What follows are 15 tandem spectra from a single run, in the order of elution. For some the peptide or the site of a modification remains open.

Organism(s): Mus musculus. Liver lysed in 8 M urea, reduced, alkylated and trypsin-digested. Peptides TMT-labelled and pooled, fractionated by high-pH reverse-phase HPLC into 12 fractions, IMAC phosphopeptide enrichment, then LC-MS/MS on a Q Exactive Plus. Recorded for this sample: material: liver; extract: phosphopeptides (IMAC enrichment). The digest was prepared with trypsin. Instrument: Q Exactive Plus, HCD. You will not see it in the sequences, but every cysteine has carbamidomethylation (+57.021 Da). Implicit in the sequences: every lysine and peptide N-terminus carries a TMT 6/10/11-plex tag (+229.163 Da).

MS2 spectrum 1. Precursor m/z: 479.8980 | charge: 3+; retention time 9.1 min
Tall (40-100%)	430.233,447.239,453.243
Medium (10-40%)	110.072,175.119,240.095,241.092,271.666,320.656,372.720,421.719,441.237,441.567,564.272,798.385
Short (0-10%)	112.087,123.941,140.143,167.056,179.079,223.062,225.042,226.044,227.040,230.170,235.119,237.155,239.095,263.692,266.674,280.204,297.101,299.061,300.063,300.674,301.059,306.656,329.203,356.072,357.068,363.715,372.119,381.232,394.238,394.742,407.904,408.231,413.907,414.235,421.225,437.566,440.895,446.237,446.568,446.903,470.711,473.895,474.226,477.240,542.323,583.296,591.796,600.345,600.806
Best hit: SRS(ph)PHSSQSR (prob. 95%)
Calculated monoisotopic mass: 1436.6724 Da | Measured neutral mass: 1436.672 Da
Identified fragments: y1 175.12, y4 477.24, y5 564.27, y7 798.39, b2++ 237.16, b3++ 320.66, b3-H3PO4 542.32, b3-H3PO4++ 271.67, b9-H3PO4++ 583.30, p-H3PO4+++ 447.24, p-H2O+++ 473.90, p-NH3+++ 474.23, immonium H 110.07, immonium R-NH3 112.09, intact tag 230.17

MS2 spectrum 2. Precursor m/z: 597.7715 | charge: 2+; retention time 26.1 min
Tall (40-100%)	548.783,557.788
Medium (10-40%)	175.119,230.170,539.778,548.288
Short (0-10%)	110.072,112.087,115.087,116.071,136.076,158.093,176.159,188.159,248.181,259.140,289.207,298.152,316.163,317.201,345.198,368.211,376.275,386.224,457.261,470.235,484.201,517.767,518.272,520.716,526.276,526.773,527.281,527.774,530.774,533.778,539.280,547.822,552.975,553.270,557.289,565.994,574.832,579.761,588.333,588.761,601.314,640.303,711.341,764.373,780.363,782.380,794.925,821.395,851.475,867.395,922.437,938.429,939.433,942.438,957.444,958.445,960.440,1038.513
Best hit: SS(ph)ASGYGTR (prob. 95%)
Calculated monoisotopic mass: 1193.5281 Da | Measured neutral mass: 1193.528 Da
Identified fragments: y1 175.12, y5 553.27, y6 640.30, y7 711.34, b1 317.20, b2 484.20, y1-NH3 158.09, y2-NH3 259.14, y3-NH3 316.16, y8-H3PO4 780.36, b2-H3PO4 386.22, b3-H3PO4 457.26, b5-H3PO4 601.31, b6-H3PO4 764.37, b7-H3PO4 821.40, b8-H3PO4 922.44, a1 289.21, p-H3PO4++ 548.78, p-H2O++ 588.76, immonium R-NH3 112.09, immonium Y 136.08, intact tag 230.17

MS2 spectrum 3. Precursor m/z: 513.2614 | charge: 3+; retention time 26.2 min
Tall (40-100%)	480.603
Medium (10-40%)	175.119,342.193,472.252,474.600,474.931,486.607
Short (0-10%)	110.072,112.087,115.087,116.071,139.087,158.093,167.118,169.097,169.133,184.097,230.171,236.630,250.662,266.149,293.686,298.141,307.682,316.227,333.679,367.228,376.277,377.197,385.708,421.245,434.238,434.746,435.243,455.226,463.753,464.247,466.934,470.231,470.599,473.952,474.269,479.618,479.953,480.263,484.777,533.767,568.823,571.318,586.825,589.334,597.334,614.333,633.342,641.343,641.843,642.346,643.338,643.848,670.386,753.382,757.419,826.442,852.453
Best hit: NRNS(ph)SVVPAER (prob. 98%)
Calculated monoisotopic mass: 1536.7613 Da | Measured neutral mass: 1536.762 Da
Identified fragments: y1 175.12, y4 472.25, y4++ 236.63, y5 571.32, y6 670.39, y7 757.42, b2++ 250.66, b3++ 307.68, b7++ 533.77, y1-NH3 158.09, y4-NH3 455.23, y8-H3PO4 826.44, b3-NH3 597.33, b4-H3PO4++ 342.19, b5-H3PO4++ 385.71, b6-H3PO4++ 435.24, b7-H3PO4++ 484.78, b9-H3PO4++ 568.82, b10-H3PO4++ 633.34, p-H3PO4+++ 480.60, int. PA 169.10, int. PAE 298.14, immonium R-NH3 112.09, intact tag 230.17

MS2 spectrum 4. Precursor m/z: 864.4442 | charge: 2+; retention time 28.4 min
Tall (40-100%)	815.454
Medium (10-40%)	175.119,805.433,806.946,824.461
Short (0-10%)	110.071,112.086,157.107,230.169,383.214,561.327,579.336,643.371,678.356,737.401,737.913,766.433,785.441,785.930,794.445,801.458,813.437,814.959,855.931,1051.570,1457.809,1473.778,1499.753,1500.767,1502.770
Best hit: QERLS(ph)PEPVAHR (prob. 90%)
Calculated monoisotopic mass: 1726.8719 Da | Measured neutral mass: 1726.874 Da
Identified fragments: y1 175.12, y3 383.21, y5 579.34, y7 805.43, b3 643.37, y1-H2O 157.11, b7-H3PO4 1051.57, p-H3PO4++ 815.45, p-NH3++ 855.93, immonium H 110.07, immonium R-NH3 112.09, intact tag 230.17

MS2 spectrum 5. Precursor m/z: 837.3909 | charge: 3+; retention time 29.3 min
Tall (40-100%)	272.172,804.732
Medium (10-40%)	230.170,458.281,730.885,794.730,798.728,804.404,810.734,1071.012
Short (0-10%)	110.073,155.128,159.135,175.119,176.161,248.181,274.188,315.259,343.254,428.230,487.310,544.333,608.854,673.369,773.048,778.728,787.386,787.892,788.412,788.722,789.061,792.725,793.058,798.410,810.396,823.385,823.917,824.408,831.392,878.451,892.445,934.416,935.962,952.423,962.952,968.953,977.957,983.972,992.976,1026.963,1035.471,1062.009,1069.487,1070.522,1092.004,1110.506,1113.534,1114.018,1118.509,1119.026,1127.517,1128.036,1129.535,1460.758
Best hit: IDASKNEEDEGHSNSS(ph)PR (prob. 95%)
Calculated monoisotopic mass: 2509.1488 Da | Measured neutral mass: 2509.151 Da
Identified fragments: y1 175.12, y2 272.17, b1 343.25, b2 458.28, b5++ 487.31, b6++ 544.33, b7++ 608.85, b8++ 673.37, b9 1460.76, b9++ 730.89, b11++ 823.92, b12++ 892.45, b13++ 935.96, b14++ 992.98, y8-H3PO4 823.39, y9-H3PO4 952.42, y16-H3PO4++ 977.96, y17-H3PO4++ 1035.47, b14-H2O++ 983.97, b16-H3PO4++ 1071.01, a1 315.26, p-H3PO4+++ 804.73, p-H2O+++ 831.39, immonium H 110.07, intact tag 230.17

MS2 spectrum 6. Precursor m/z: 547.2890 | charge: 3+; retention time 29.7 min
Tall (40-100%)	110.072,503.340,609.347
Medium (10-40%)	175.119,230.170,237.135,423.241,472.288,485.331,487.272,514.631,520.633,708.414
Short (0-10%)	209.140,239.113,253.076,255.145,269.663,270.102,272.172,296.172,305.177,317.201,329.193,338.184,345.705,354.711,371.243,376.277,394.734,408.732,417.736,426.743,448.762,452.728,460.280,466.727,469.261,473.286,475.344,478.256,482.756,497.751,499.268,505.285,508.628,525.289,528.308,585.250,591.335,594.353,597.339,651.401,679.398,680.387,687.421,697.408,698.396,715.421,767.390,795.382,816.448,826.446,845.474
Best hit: SST(ph)PLHVHTVPR (prob. 55%); SS(ph)TPLHVHTVPR (prob. 40%)
Too few site-determining ions to place the modification firmly.
Measured neutral mass: 1638.845 Da
Identified fragments for the leading candidate: y1 175.12, y2 272.17, y3 371.24, y4 472.29, y5 609.35, y5++ 305.18, y6 708.41, y6++ 354.71, y7 845.47, y7++ 423.24, y9++ 528.31, b1 317.20, b3 585.25, b5 795.38, b6++ 466.73, y2-NH3 255.15, y5-H2O 591.34, y5-H2O++ 296.17, y6-H2O++ 345.71, b3-H3PO4 487.27, b5-H3PO4 697.41, b6-H3PO4++ 417.74, a5 767.39, p-H3PO4+++ 514.63, int. HV-CO 209.14, int. HV 237.14, int. HT 239.11, int. VHT 338.18, immonium H 110.07, intact tag 230.17

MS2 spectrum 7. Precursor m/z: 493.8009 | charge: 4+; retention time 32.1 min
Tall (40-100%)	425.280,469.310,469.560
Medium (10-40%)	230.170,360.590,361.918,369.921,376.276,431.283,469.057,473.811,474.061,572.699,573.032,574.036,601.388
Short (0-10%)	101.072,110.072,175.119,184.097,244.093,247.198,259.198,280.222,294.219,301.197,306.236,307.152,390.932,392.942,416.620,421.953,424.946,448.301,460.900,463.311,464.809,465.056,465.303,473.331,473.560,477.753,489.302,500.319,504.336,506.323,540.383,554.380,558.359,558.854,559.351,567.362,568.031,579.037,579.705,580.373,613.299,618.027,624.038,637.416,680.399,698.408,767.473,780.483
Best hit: KKYPS(ph)PQK (prob. 98%)
Calculated monoisotopic mass: 1971.1730 Da | Measured neutral mass: 1971.174 Da
Identified fragments: y1 376.28, y2 504.34, y3 601.39, y3++ 301.20, b1++ 294.22, b3++ 554.38, b3+++ 369.92, b5-H3PO4++ 637.42, p-H3PO4++++ 469.31, p-H2O++++ 489.30, immonium Q 101.07, intact tag 230.17, p-H3PO4++++ 13C 469.56

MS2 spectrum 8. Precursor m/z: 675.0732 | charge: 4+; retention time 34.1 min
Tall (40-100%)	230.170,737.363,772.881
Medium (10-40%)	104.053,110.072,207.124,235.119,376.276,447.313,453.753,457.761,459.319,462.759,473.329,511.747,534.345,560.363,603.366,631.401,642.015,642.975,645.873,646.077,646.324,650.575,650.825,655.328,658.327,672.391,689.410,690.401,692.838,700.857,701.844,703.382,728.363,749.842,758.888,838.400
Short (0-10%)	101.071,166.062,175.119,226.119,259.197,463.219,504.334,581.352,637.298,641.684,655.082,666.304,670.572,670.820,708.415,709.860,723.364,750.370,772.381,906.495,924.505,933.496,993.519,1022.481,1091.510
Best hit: YRPGYSSSSTSAAMPHSS(ph)SAK (prob. 95%)
Calculated monoisotopic mass: 2696.2671 Da | Measured neutral mass: 2696.264 Da
Identified fragments: y1 376.28, y2 447.31, y3 534.35, y6++ 463.22, y7 1022.48, y7++ 511.75, b10++ 658.33, b11++ 701.84, b12++ 737.36, b13++ 772.88, b14++ 838.40, y4-H3PO4 603.37, y5-H3PO4 690.40, y7-H3PO4 924.51, y7-H3PO4++ 462.76, b11-H2O++ 692.84, b12-H2O++ 728.36, p-H3PO4++++ 650.58, p-H2O++++ 670.57, p-NH3++++ 670.82, int. PH-CO 207.12, int. PH 235.12, immonium M 104.05, immonium H 110.07, intact tag 230.17, p-H3PO4++++ 13C 650.83

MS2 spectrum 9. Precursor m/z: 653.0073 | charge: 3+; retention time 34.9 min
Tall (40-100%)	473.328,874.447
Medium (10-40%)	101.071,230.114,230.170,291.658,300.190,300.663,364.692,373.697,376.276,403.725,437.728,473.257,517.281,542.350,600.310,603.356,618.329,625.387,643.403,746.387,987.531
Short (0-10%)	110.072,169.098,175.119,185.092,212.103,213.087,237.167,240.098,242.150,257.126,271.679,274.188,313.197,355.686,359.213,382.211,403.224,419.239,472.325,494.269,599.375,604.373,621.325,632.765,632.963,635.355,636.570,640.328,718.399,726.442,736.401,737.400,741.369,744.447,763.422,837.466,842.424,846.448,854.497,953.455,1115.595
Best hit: EGTTQQLQTTS(ph)PK (prob. 99%)
Calculated monoisotopic mass: 1955.9971 Da | Measured neutral mass: 1956.000 Da
Identified fragments: y1 376.28, y2 473.33, y2++ 237.17, y3 640.33, y4 741.37, y5 842.42, b1 359.21, b3 517.28, b4 618.33, b5 746.39, b6 874.45, b7 987.53, b8 1115.60, y3-H3PO4 542.35, y3-H3PO4++ 271.68, y4-H3PO4 643.40, y5-H3PO4 744.45, y6-NH3 953.46, a6 846.45, int. TQ-H2O 212.10, int. TQ 230.11, int. QL 242.15, int. QQ 257.13, immonium Q 101.07, intact tag 230.17

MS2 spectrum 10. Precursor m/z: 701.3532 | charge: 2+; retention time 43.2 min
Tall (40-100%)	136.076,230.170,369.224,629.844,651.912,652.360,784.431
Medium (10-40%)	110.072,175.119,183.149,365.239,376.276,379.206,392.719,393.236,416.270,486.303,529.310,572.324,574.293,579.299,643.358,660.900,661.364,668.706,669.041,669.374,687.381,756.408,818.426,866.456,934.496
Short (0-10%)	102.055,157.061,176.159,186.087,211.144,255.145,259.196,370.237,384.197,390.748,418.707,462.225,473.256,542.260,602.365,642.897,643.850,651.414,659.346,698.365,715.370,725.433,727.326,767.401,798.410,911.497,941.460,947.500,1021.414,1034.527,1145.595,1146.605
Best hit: YADVAS(ph)PTLR (prob. 90%)
Calculated monoisotopic mass: 1400.6904 Da | Measured neutral mass: 1400.692 Da
Identified fragments: y1 175.12, y4 486.30, b1 393.24, b3 579.30, y7-H3PO4 725.43, y9-H3PO4 911.50, b6-H3PO4 818.43, a1 365.24, p-H3PO4++ 652.36, immonium Y 136.08, intact tag 230.17

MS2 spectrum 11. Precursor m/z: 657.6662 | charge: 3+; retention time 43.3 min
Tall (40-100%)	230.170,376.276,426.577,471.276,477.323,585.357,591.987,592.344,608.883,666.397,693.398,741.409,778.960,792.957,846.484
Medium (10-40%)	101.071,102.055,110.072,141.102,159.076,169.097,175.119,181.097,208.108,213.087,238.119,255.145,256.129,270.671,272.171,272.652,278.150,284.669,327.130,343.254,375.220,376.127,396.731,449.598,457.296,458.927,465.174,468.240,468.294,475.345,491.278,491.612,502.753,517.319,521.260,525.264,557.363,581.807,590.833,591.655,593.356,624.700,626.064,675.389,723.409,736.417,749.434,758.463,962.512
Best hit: LNQSS(ph)PDNLTDTK (prob. 65%); LNQS(ph)SPDNLTDTK (prob. 35%)
Too few site-determining ions to place the modification firmly.
Measured neutral mass: 1969.977 Da
Identified fragments for the leading candidate: y1 376.28, y2 477.32, y3 592.34, y4 693.40, b1 343.25, b2 457.30, b3 585.36, y4-H2O 675.39, b5-H3PO4 741.41, a3 557.36, int. PDN 327.13, immonium Q 101.07, intact tag 230.17

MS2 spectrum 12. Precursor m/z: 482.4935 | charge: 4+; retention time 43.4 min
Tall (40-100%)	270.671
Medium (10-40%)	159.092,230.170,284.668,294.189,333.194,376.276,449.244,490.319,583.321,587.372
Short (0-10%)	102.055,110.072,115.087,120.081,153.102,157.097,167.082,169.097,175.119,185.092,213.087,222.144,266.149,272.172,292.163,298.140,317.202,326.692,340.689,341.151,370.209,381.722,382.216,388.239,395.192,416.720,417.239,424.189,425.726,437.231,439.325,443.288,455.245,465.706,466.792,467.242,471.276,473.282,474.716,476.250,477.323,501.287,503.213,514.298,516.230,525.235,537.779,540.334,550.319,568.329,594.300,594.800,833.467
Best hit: FHS(ph)PSTTWSPNK (prob. 98%)
Calculated monoisotopic mass: 1925.9443 Da | Measured neutral mass: 1925.945 Da
Identified fragments: y1 376.28, y2 490.32, y3 587.37, y3++ 294.19, b2 514.30, b3++ 341.15, b3-H3PO4 583.32, b3-H3PO4++ 292.16, b4-H3PO4++ 340.69, b5-H2O++ 424.19, b6-H2O++ 474.72, b7-H2O++ 525.24, immonium H 110.07, immonium F 120.08, immonium W 159.09, intact tag 230.17

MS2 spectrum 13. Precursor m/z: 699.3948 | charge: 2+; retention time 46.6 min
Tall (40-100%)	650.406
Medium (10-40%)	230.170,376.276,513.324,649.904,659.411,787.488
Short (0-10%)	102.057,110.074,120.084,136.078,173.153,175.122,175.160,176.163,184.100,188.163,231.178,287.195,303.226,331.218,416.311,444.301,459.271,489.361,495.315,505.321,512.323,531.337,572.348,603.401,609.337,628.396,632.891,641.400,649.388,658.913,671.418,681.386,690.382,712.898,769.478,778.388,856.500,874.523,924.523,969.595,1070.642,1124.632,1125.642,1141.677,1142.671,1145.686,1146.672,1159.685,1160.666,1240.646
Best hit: TLS(ph)PSNLK (prob. 98%)
Calculated monoisotopic mass: 1396.7733 Da | Measured neutral mass: 1396.775 Da
Identified fragments: y1 376.28, y2 489.36, y3 603.40, y5 787.49, b1 331.22, b2 444.30, y5-H2O 769.48, y7-H3PO4 969.60, b3-H3PO4 513.32, a1 303.23, a2 416.31, p-H3PO4++ 650.41, p-H2O++ 690.38, intact tag 230.17

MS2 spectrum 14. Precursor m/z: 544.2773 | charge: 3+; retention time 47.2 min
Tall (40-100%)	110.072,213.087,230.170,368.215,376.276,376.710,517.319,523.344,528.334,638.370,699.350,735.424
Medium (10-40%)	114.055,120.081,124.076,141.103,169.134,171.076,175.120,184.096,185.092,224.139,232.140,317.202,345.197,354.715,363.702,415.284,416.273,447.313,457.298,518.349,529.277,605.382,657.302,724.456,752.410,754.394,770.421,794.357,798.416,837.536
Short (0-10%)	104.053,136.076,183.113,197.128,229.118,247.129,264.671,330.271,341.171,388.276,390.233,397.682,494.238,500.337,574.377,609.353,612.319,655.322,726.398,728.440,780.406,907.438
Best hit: DPST(ph)SVPDFK (prob. 50%); DPSTS(ph)VPDFK (prob. 45%)
Too few site-determining ions to place the modification firmly.
Measured neutral mass: 1629.810 Da
Identified fragments for the leading candidate: y1 376.28, y2 523.34, y3 638.37, y4 735.42, y4++ 368.22, b1 345.20, b3 529.28, b4-H3PO4 612.32, b5-H3PO4 699.35, b6-H3PO4 798.42, a1 317.20, immonium F 120.08, intact tag 230.17

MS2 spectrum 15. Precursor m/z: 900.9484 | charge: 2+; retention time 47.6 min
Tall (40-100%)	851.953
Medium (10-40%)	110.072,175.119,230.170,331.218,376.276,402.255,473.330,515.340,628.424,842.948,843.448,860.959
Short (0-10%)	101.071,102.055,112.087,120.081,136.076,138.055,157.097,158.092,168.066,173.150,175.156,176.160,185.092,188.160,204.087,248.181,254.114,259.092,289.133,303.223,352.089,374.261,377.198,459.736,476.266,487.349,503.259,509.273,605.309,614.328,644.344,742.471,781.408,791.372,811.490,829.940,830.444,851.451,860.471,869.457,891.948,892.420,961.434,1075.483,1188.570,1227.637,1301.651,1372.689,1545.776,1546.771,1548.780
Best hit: TALINS(ph)TGEEVAMR (prob. 90%)
Calculated monoisotopic mass: 1799.8692 Da | Measured neutral mass: 1799.882 Da
Identified fragments: y1 175.12, y3 377.20, y4 476.27, y5 605.31, y7 791.37, y8 892.42, b1 331.22, b2 402.26, b3 515.34, b4 628.42, b5 742.47, y1-NH3 158.09, y2-NH3 289.13, y9-H3PO4 961.43, y10-H3PO4 1075.48, y11-H3PO4 1188.57, y12-H3PO4 1301.65, y13-H3PO4 1372.69, b6-H3PO4 811.49, b10-H3PO4 1227.64, a1 303.22, a2 374.26, a3 487.35, p-H3PO4++ 851.95, int. EE 259.09, immonium E 102.06, immonium R-NH3 112.09, intact tag 230.17